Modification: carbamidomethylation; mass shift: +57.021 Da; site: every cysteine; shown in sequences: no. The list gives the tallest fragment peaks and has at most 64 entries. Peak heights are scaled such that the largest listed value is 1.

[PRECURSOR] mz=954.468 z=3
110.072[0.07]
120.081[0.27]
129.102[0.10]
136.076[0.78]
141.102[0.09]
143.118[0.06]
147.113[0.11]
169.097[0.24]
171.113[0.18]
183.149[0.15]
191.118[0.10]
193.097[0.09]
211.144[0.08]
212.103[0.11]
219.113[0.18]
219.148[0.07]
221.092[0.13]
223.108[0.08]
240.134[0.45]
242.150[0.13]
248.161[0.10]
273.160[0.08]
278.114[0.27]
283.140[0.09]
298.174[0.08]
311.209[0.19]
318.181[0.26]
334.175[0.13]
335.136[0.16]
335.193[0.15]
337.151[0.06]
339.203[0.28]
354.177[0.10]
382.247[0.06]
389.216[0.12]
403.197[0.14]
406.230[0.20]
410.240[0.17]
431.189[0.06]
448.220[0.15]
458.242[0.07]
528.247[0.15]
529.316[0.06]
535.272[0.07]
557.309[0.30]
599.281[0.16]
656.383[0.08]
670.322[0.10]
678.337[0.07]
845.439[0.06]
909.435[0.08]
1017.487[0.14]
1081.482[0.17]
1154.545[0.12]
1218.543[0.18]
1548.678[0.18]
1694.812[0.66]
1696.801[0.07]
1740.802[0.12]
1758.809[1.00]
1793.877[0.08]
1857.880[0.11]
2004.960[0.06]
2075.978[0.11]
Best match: IGYNPAAVAFVPISGWHGDNM(ox)LEASTK
Estimated probability: 99%
Modifications: oxidation on M21 | Explained intensity: 91% | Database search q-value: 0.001 | Precursor neutral mass: 2860.382 Da
Explained peaks:
  110.072 imm. H
  120.081 imm. F
  129.102 y1-H2O+
  136.076 imm. Y
  141.102 PA-CO internal
  143.118 a2+
  147.113 y1+
  169.097 PA internal
  171.113 b2+
  183.149 PI-CO internal
  191.118 AF-CO internal
  193.097 GY-CO internal
  211.144 PI internal
  212.103 NP internal
  219.113 AF internal
  221.092 GY internal
  240.134 PAA internal
  242.150 AAV internal
  248.161 y2+
  278.114 YN internal
  283.140 NPA internal
  298.174 PIS internal
  318.181 VAF internal
  334.175 b3+
  335.136 GYN internal
  335.193 y3+
  339.203 PAAV internal
  354.177 NPAA internal
  389.216 AVAF internal
  406.230 y4+
  410.240 PAAVA internal
  431.189 b4-NH3+
  448.220 b4+
  528.247 b5-NH3+
  535.272 y5+
  557.309 PAAVAF internal
  599.281 b6-NH3+
  670.322 b7-NH3+
  678.337 PISGWH internal
  845.439 y8-CH4SO+
  909.435 y8+
  1017.487 y10-CH4SO+
  1081.482 y10+
  1154.545 y11-CH4SO+
  1218.543 y11+
  1548.678 y14+
  1694.812 y16-CH4SO+
  1740.802 y16-H2O+
  1758.809 y16+
  1793.877 y17-CH4SO+
  1857.880 y17+
  2004.960 y18+
  2075.978 y19+

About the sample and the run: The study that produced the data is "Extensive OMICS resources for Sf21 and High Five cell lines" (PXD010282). The study covers Spodoptera frugiperda and Trichoplusia ni. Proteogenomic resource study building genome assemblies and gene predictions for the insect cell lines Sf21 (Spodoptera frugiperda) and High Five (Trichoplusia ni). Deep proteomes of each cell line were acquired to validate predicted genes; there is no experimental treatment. Sample conditions: strain: Sf21; material: cells; extract: tryptic peptides, high pH reversed-phase prefractionated; method: MaxQuant Andromeda peak list, HCD FTMS. Protein cleavage by trypsin. Multiply charged fragments may be listed at their singly charged m/z, since the data were charge-deconvoluted.